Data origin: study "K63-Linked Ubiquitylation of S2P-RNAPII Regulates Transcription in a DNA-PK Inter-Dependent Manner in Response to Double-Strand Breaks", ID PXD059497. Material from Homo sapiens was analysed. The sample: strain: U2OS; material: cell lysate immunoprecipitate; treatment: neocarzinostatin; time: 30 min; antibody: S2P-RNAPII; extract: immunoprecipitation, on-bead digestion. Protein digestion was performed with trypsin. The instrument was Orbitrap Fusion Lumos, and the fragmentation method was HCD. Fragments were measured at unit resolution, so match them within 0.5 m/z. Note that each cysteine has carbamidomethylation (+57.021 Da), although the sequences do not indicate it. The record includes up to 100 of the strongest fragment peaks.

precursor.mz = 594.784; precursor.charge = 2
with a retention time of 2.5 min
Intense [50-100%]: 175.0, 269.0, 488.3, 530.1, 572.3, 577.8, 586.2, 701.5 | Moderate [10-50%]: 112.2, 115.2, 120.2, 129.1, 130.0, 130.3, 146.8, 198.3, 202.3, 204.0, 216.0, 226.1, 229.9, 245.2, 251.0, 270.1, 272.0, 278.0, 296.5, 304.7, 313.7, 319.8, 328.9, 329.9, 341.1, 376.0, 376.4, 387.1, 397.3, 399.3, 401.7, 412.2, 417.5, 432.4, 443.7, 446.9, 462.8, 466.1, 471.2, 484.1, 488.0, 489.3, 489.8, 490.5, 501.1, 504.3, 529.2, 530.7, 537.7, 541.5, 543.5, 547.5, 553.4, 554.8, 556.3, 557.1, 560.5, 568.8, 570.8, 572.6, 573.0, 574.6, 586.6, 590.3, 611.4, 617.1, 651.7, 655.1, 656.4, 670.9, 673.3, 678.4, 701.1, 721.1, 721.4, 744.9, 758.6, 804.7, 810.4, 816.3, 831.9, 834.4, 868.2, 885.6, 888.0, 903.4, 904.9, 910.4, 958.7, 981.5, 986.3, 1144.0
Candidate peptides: {"ERSQAEPSER": 0.99}
Modifications: none
Explained intensity: 23%
Bond coverage: 6 of 9
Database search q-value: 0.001
From protein: U4/U6.U5 tri-snRNP-associated protein 1 (SART1, O43290)
Residues: 82-91
Annotation:
precursor-H2O++: 586.2
y1: 175.0
y4: 488.3
b6: 701.5
b5: 572.3
y8: 903.4
y4 isotope: 489.3
y7: 816.3
b4-NH3: 484.1
y5: 617.1
b4: 501.1